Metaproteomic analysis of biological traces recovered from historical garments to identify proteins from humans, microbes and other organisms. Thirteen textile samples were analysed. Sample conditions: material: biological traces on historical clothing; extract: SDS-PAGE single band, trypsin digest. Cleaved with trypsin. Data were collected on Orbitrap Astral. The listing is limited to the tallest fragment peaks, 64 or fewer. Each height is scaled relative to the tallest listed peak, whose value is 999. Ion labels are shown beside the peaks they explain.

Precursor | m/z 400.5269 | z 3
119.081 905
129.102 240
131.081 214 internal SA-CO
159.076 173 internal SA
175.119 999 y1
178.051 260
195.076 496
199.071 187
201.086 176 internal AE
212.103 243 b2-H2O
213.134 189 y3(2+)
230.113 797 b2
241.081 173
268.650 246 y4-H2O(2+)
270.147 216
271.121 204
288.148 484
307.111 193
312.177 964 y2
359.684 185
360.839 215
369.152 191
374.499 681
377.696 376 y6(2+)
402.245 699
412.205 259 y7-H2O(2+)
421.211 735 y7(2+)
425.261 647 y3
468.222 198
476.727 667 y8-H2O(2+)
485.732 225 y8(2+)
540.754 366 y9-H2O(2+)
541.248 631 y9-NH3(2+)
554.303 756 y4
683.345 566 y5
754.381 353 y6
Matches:
1) TQESAEEIHR, almost certain, 99%
Matched intensity: 63% | Bonds covered: 8 of 9 | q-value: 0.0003 | Precursor neutral mass: 1198.559 Da | Order not shown by the fragments: T1-Q2